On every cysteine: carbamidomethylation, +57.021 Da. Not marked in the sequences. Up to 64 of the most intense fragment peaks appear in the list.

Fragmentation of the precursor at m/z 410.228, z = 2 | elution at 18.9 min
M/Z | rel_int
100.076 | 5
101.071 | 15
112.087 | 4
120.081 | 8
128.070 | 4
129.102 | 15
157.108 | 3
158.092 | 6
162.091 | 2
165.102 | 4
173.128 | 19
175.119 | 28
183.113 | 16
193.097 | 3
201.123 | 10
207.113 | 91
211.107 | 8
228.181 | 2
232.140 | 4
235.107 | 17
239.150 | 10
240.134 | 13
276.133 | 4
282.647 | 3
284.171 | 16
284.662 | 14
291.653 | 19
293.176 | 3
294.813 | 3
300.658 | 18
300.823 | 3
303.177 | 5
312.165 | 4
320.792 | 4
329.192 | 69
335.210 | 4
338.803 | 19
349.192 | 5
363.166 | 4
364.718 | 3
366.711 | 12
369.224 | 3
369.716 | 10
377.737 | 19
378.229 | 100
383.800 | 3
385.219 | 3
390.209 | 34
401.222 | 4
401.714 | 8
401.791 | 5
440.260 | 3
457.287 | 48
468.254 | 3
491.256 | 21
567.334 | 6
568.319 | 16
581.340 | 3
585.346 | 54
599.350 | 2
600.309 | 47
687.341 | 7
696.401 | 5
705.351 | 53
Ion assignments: 101.071 -> imm. Q, 112.087 -> imm. R-17, 120.081 -> imm. F, 157.108 -> y1-18, 158.092 -> y1-17, 175.119 -> y1, 207.113 -> a2, 232.140 -> y2, 235.107 -> b2, 276.133 -> int. FQ, 284.662 -> y5-17^2, 293.176 -> y5^2, 312.165 -> y3-17, 329.192 -> y3, 363.166 -> b3, 366.711 -> y6^2, 401.222 -> p-18^2, 401.714 -> p-17^2, 440.260 -> y4-17, 457.287 -> y4, 491.256 -> b4, 568.319 -> y5-17, 585.346 -> y5
Interpretation: SFQKPGR - 99%
Modifications: none
Elemental formula: C36H58N12O10
Theoretical neutral mass: 818.4399 Da
Bond coverage: 6 of 6
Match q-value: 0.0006
Protein match: Uncharacterized protein (AWC38_SpisGene8021, A0A2B4SDS8)
Neutral mass: 818.441 Da
Order not shown by the fragments: none

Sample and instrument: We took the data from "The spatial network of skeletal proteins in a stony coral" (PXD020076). Derived from Stylophora pistillata. Experimental condition: material: skeleton (cleaned skeletal powder); treatment: BS3 cross-linking; extract: EDTA-insoluble skeletal organic matrix. Enzymatic digestion was performed using trypsin. Instrument | Q Exactive HF.